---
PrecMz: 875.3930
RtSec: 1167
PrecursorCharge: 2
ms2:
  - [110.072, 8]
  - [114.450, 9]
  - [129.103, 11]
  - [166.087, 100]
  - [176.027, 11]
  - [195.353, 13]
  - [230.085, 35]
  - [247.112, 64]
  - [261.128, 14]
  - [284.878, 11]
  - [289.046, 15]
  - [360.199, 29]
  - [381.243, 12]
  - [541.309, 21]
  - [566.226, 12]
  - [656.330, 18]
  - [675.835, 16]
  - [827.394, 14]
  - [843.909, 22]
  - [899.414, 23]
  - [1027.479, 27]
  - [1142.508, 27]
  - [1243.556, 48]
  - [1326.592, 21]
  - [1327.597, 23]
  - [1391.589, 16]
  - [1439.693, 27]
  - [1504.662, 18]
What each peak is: 541.309 (y5); 656.330 (y6); 899.414 (y8); 1027.479 (y9); 1142.508 (y10); 1243.556 (y11); 247.112 (b2); 360.199 (b3); 129.103 (y1-H2O); 1326.592 (y12-CH4SO); 261.128 (int M(+15.99)I); 110.072 (immonium H); 1327.597 (y12-CH4SO 13C)
Best match: VM(+15.99)IM(+15.99)TDQDQDGSHIK
Confidence: confident, 99%
Mods: oxidation on M2 and oxidation on M4; Elemental formula: C70H116N20O28S2; Calculated monoisotopic mass: 1748.7709 Da; Precursor mass error: +0.3 ppm; Intensity explained: 50%; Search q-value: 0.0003; Source protein: DNA topoisomerase 2 (Top2, P15348); Location: 516-530

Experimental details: The sample was taken from Drosophila melanogaster. Sample details: strain: Schneider 2 (S2) cells; material: cultured cells; medium: Sf-900II serum-free medium. enzyme=trypsin.